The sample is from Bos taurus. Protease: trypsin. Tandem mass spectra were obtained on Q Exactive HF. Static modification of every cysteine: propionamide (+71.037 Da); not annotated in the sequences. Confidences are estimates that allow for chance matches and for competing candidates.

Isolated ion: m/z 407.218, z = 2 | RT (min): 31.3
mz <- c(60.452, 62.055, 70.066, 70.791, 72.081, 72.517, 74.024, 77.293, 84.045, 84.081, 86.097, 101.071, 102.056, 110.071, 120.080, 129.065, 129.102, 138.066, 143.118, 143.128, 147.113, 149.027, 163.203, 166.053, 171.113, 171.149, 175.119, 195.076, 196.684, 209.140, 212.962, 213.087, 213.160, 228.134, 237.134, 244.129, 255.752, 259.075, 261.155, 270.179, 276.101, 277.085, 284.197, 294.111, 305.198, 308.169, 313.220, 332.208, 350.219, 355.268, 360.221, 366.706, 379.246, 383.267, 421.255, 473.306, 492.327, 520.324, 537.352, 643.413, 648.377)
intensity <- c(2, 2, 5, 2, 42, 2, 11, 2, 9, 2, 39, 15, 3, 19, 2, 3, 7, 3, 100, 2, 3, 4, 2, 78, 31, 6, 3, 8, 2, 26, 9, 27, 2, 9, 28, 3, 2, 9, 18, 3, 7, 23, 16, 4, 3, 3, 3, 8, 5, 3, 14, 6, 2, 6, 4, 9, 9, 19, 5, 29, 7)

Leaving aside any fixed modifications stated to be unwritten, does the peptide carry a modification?
Yes. On the peptide: oxidation on M7.

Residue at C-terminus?
Methionine [M].

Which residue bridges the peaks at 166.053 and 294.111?
A difference of 128.058 is observed; it matches glutamine (Q), residue mass 128.059.

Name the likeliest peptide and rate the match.
HVIGLQM[+15.9949] (0.95)

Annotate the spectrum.
imm. V 72.08, imm. Q-NH3 84.05, imm. L/I 86.10, imm. Q 101.07, y_1-CH4SO 102.06, imm. H 110.07, internal IG-CO 143.12, y_1 166.05, internal IG 171.11, a_2 209.14, internal VI 213.16, b_2 237.13, internal VIG 270.18, y_2-H2O 276.10, y_2-NH3 277.09, internal IGL 284.20, y_2 294.11, b_3-H2O 332.21, b_3 350.22, internal VIGL 383.27, a_5 492.33, b_5 520.32, b_6 648.38

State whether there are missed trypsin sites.
No.

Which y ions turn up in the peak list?
y1 and y2.